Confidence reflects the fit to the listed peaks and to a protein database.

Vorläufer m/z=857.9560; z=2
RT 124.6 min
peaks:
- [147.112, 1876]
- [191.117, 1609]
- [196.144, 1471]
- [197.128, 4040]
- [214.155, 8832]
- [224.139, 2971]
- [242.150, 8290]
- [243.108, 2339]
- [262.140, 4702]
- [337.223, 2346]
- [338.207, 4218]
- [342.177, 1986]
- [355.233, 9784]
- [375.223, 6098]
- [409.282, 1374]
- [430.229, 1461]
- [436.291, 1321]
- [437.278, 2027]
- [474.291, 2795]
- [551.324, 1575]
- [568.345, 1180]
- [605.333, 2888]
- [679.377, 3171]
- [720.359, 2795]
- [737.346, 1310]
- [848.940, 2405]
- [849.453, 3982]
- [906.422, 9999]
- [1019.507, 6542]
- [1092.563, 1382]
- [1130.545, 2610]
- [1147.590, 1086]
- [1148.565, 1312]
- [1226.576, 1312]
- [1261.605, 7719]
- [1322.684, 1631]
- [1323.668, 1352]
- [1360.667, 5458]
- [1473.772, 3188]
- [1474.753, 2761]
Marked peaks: {"y1": 147.112, "a2": 214.155, "b2-H2O": 224.139, "b2": 242.150, "internal NQ": 243.108, "y2": 262.140, "b3-H2O": 337.223, "b3-NH3": 338.207, "internal VNQ": 342.177, "b3": 355.233, "y3": 375.223, "b4-H2O": 436.291, "b4-NH3": 437.278, "y4": 474.291, "b5-NH3": 551.324, "b5": 568.345, "y5": 605.333, "b6-NH3": 679.377, "y6": 720.359, "y8": 906.422, "y9": 1019.507, "b10-H2O": 1092.563, "y10-NH3": 1130.545, "y11": 1261.605, "b12-H2O": 1322.684, "b12-NH3": 1323.668, "y12": 1360.667, "y13": 1473.772}
Likeliest peptide: QLLVNQLGEDMVLDK
Probability correct: 99%
Alternatives: none
Formula: C74H127N19O25S | Theoretical neutral mass: 1713.8971 Da | Share of listed intensity explained: 82% | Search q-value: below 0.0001 | Organism: Bdellovibrio bacteriovorus | Observed mass: 1713.897 Da

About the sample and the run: Sample conditions: organism: Bdellovibrio bacteriovorus; material: cells; extract: whole cell extract; method: Q Exactive, HCD, 120 min gradient. Cleavage enzyme: trypsin. Precursors were fragmented using HCD.